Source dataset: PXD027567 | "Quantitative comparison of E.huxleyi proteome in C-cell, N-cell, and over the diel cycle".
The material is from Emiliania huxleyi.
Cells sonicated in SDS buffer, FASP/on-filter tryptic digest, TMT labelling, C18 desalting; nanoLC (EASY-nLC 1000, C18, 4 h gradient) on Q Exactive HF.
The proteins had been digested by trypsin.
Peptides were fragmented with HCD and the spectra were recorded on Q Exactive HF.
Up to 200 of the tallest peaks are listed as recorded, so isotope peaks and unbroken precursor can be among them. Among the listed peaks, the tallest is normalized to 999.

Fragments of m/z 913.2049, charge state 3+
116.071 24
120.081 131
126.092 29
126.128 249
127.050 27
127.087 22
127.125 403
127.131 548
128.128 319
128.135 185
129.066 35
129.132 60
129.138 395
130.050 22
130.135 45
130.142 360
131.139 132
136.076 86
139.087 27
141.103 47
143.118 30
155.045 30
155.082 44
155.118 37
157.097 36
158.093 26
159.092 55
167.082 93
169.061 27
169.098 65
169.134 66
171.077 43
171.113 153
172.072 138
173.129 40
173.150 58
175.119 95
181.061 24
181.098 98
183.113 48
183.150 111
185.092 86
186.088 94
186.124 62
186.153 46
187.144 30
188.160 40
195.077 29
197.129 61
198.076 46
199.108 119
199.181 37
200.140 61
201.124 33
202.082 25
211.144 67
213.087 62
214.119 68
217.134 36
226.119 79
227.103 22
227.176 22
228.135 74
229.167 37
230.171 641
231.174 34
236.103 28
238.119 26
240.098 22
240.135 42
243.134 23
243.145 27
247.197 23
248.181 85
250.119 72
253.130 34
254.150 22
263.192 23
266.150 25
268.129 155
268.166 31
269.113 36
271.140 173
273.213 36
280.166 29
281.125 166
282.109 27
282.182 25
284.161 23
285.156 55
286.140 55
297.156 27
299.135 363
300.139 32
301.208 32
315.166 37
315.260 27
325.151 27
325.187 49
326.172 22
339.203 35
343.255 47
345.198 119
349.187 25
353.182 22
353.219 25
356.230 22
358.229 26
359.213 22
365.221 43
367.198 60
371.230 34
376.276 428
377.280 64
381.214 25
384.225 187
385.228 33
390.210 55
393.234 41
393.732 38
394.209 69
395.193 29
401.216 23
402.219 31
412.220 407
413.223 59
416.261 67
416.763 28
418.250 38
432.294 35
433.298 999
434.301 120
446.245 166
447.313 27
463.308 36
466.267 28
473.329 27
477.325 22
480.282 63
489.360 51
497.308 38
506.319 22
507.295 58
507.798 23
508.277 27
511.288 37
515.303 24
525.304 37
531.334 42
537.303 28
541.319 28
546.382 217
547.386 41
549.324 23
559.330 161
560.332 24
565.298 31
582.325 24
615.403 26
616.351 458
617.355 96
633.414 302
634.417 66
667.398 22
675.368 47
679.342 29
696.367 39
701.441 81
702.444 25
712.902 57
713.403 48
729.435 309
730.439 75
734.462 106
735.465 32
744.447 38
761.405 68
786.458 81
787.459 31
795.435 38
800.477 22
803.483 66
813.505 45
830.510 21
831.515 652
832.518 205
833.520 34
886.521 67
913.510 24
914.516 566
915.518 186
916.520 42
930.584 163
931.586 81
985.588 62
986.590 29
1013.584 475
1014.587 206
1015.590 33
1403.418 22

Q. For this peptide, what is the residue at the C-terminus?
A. Lysine [K].

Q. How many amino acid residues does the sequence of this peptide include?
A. 23 amino acid residues.

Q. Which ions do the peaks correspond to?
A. 376.28 is y1 +K[+229.1629]; 433.30 is y2 +G; 546.38 is y3 +I; 633.41 is y4 +S; 734.46 is y5 +T; 831.52 is y6 +P; 416.26 is y6^2; 930.58 is y7 +V; 345.20 is b1 +[+229.1629]-D; 446.25 is b2 +T; 559.33 is b3 +L; 616.35 is b4 +G; 729.44 is b5 +I; 786.46 is b6 +G; 1013.58 is b8 +QV; 615.40 is y4-18; 813.51 is y6-18; 541.32 is b3-18; 418.25 is a2; 531.33 is a3; 701.44 is a5; 985.59 is a8; 143.12 is internal LG-28; 157.10 is internal PS-28; 158.09 is internal GQ-28; 167.08 is internal PS-18; 169.13 is internal VP-28; 171.11 is internal LG; 172.07 is internal GN; 173.13 is internal SI-28; 181.10 is internal PT-18; 183.11 is internal SI-18; 185.09 is internal PS; 186.09 is internal GQ; 186.12 is internal NV-28; 197.13 is internal VP; 199.11 is internal PT; 199.18 is internal LI-28; 200.14 is internal QV-28; 201.12 is internal SI; 202.08 is internal SN; 214.12 is internal NV; 227.18 is internal LI; 228.14 is internal QV; 266.15 is internal VPS-18; 268.13 is internal PTS-18; 271.14 is internal GNV; 281.13 is internal PSN-18; 284.16 is internal VPS; 285.16 is internal GQV; 286.14 is internal PTS; 297.16 is internal SNL-18; 299.14 is internal PSN; 315.17 is internal SNL; 325.19 is internal QVP; 384.23 is internal IGNV; 412.22 is internal QVPS; 525.30 is internal PSNLI; 582.33 is internal PSNLIG; 230.17 is whole tag; 126.13 is reporter; 127.13 is reporter; 127.13 is reporter; 128.13 is reporter; 128.14 is reporter; 129.13 is reporter; 129.14 is reporter; 130.14 is reporter; 130.14 is reporter; 131.14 is reporter; 231.17 is whole tag 13C; 300.14 is internal PSN 13C; 377.28 is y1 13C; 385.23 is internal IGNV 13C; 413.22 is internal QVPS 13C; 416.76 is y6^2 13C; 434.30 is y2 13C; 547.39 is y3 13C; 560.33 is b3 13C; 617.36 is b4 13C; 634.42 is y4 13C; 702.44 is a5 13C; 730.44 is b5 13C; 735.47 is y5 13C; 787.46 is b6 13C; 832.52 is y6 13C; 833.52 is y6 13C2; 931.59 is y7 13C; 986.59 is a8 13C; 1014.59 is b8 13C; 1015.59 is b8 13C2

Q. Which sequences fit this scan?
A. [+229.1629]-DTLGIGQVPSNLIGNVVPTSIGK[+229.1629] [near certain, 99%]

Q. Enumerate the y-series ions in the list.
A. y1, y2, y3, y4, y5, y6 and y7.

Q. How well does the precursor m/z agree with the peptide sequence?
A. Against the calculated m/z of 913.2003, the error is +5.0 ppm.

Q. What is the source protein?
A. Uncharacterized protein (EMIHUDRAFT_362889, R1FJY3), residues 48 to 70 (other genes whose proteins hold it: 1).

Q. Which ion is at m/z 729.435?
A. The signal at m/z 729.435 corresponds to b5, namely the first 5 residues (DTLGI), charge 1+.